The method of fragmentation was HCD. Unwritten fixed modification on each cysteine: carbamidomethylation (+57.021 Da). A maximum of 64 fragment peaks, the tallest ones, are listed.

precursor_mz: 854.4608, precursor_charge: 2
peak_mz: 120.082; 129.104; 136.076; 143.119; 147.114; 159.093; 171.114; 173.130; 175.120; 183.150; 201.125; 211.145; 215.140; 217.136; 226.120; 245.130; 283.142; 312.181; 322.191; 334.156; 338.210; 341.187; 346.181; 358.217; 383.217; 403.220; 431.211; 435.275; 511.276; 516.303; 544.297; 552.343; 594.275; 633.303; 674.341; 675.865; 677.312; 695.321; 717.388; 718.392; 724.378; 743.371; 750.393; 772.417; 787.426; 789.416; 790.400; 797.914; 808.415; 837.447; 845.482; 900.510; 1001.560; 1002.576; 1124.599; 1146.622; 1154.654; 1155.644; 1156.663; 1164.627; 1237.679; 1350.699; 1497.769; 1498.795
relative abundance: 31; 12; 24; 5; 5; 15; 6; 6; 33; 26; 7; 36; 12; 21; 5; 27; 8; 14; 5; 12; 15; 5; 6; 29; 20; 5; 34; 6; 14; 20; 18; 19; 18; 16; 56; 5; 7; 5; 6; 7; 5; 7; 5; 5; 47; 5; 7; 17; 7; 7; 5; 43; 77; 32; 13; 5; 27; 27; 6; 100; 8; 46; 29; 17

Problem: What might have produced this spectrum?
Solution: LPFWYTLLYQAHR (confident, 99%)

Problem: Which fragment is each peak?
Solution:
120.082 imm F
136.076 imm Y
159.093 imm W
175.120 y1
183.150 a2
211.145 b2
215.140 int(TL)
217.136 int(PF-CO)
245.130 int(PF)
312.181 y2
334.156 int(FW)
358.217 b3
383.217 y3
431.211 int(PFW)
511.276 y4
516.303 a4
544.297 b4
594.275 int(PFWY)
674.341 y5
675.865 y10++
695.321 int(PFWYT)
787.426 y6
789.416 y12-NH3++
790.400 b6-H2O
797.914 y12++
808.415 b6
900.510 y7
1001.560 y8
1146.622 y9-H2O
1164.627 y9
1350.699 y10
1497.769 y11

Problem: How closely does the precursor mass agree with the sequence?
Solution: The computed m/z is 854.4539; the error is therefore +8.0 ppm.

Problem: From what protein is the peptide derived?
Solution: Neutral alpha-glucosidase AB (GANAB, Q14697), residues 708 to 720.